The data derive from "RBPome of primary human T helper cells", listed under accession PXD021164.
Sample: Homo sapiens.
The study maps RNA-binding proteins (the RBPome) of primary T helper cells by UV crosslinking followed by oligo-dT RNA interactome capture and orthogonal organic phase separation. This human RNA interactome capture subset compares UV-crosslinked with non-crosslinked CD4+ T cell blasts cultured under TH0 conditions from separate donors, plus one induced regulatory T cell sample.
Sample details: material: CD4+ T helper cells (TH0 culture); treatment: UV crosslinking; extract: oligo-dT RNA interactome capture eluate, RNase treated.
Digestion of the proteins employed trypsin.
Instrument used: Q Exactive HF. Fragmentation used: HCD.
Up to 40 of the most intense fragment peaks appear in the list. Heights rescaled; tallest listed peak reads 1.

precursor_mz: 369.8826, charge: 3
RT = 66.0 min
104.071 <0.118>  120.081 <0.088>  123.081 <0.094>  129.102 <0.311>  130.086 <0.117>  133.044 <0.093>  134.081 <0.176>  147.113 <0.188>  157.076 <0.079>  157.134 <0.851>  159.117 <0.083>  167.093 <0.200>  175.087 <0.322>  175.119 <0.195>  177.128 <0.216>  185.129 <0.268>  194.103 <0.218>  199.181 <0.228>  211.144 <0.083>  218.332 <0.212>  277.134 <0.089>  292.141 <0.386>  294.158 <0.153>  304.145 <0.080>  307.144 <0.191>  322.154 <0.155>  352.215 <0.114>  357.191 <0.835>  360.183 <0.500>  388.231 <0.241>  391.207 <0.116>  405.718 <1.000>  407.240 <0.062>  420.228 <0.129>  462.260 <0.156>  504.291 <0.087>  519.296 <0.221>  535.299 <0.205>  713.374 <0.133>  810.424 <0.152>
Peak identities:
y1: 147.113
y2: 307.144
y3: 420.228
y4: 519.296
y5: 713.374
y5^2+: 357.191
y6: 810.424
y6^2+: 405.718
y7^2+: 462.260
b2: 185.129
y1-18: 129.102
y1-17: 130.086
a2: 157.134
LP internal: 211.144
PH[+57.0215] internal: 292.141
H[+57.0215]V internal: 294.158
PH[+57.0215]V internal: 391.207
H[+57.0215]VL internal: 407.240
LPH[+57.0215]V internal: 504.291
C(cam) immonium: 133.044
Peptide matches:
1) ALLPH[+57.0215]VLC[+57.0215]K (90%)
Mass error: -1.0 ppm
Observed mass: 1106.626 Da